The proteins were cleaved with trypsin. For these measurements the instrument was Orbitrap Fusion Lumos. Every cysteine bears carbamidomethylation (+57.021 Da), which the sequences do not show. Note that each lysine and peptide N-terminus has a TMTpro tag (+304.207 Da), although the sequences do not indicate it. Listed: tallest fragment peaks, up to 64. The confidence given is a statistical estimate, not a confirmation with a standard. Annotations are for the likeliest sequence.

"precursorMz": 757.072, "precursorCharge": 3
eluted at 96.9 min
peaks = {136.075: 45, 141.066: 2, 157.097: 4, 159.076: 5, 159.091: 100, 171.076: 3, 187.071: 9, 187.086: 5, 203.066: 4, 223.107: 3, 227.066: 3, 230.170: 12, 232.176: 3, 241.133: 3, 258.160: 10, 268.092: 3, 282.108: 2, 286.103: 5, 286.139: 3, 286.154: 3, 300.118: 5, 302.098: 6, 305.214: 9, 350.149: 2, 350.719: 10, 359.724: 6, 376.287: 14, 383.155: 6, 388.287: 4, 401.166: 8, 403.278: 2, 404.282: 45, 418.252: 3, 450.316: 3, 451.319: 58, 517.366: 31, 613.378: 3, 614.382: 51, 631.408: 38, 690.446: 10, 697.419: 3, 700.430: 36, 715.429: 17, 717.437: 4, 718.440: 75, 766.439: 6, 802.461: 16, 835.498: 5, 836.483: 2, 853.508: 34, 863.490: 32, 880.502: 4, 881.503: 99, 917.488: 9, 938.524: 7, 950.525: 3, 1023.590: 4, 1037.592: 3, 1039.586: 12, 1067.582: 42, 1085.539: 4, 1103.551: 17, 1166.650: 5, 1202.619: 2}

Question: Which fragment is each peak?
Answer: 451.319 is y1+ +K, 614.382 is y2+ +Y, 715.429 is y3+ +T, 802.461 is y4+ +S, 917.488 is y5+ +D, 1103.551 is y7+ +GE, 1202.619 is y8+ +V, 404.282 is b1+ +V, 517.366 is b2+ +L, 631.408 is b3+ +N, 718.440 is b4+ +S, 881.503 is b5+ +Y, 1067.582 is b6+ +W, 1166.650 is b7+ +V, 697.419 is y3-H2O+, 1085.539 is y7-H2O+, 700.430 is b4-H2O+, 863.490 is b5-H2O+, 376.287 is a1+, 690.446 is a4+, 853.508 is a5+, 1039.586 is a6+, 157.097 is int VG, 159.076 is int GE-CO, 187.071 is int GE, 203.066 is int DS, 258.160 is int WV-CO, 286.139 is int VGE, 286.154 is int WV, 302.098 is int GED, 350.149 is int YW, 401.166 is int VGED, 136.075 is imm Y, 159.091 is imm W, 305.214 is whole tag

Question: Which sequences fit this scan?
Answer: VLNSYWVGEDSTYK 99%